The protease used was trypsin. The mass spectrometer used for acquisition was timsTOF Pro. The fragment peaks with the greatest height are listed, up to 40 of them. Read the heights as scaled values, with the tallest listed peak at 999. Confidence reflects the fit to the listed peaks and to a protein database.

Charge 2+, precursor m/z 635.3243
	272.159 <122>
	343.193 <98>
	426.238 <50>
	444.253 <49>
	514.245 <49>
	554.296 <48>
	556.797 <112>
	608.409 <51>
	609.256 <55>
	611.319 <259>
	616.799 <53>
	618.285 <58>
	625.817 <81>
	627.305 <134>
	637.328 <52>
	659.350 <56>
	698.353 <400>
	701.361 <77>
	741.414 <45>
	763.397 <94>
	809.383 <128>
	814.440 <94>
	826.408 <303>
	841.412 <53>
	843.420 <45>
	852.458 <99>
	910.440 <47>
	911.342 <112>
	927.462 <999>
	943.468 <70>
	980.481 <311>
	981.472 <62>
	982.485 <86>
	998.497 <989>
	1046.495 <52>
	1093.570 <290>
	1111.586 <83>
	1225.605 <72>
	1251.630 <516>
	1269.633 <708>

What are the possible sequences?
SALATQSPFGYK - confident, 99%

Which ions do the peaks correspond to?
* 272.159 = b3
* 343.193 = b4
* 426.238 = b5-18
* 444.253 = b5
* 554.296 = b6-18
* 611.319 = y5
* 698.353 = y6
* 809.383 = y7-17
* 826.408 = y7
* 910.440 = y8-17
* 927.462 = y8
* 943.468 = b10-17
* 980.481 = y9-18
* 981.472 = y9-17
* 998.497 = y9
* 1093.570 = y10-18
* 1111.586 = y10

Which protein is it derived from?
Titin (L914_14944, W2MTN9), residues 9966 to 9977; it is shared, with other genes numbering 4.

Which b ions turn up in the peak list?
b3, b4 and b5.

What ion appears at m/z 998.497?
m/z 998.497 is labelled y9, which refers to the last 9 residues (ATQSPFGYK), charge 1+.

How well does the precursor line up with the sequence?
From the calculated m/z, 635.3273, an error of -4.8 ppm follows.